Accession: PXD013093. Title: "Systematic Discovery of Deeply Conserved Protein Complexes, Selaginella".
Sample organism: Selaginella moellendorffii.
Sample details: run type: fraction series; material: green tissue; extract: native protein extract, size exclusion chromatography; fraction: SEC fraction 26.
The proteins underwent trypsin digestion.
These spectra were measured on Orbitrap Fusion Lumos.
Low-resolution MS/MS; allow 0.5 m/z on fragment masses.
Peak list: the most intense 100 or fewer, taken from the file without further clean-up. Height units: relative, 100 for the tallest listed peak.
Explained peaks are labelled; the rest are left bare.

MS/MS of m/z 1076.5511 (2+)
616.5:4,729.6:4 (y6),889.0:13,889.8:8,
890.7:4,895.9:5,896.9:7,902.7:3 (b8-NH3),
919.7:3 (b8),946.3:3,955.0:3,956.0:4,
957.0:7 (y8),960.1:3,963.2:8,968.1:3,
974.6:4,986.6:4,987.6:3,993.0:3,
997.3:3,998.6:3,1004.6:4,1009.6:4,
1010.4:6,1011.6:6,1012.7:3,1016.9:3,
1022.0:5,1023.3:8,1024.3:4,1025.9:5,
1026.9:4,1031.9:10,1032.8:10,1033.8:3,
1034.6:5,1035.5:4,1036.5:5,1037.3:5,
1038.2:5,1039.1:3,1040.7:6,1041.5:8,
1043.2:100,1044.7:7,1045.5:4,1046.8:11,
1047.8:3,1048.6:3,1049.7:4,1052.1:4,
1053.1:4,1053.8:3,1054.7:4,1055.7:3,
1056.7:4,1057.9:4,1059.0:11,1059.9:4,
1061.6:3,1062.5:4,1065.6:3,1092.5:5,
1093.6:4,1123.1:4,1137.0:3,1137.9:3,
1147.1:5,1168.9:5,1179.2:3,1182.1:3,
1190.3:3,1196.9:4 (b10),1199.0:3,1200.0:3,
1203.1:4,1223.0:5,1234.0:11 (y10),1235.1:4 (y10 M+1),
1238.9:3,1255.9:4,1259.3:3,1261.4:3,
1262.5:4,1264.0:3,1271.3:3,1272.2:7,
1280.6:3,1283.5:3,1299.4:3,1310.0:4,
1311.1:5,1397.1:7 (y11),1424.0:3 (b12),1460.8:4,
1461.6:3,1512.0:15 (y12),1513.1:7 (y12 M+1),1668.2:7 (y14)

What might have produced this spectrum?
INQEGVDYYNNLINELLK (almost certain)

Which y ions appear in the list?
y6, y8, y10, y11, y12 and y14.

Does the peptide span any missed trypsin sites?
No.

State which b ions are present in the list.
b8, b10 and b12.

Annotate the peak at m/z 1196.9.
The peak at m/z 1196.9 comes from b10, that is, the first 10 residues (INQEGVDYYN), charge 1+.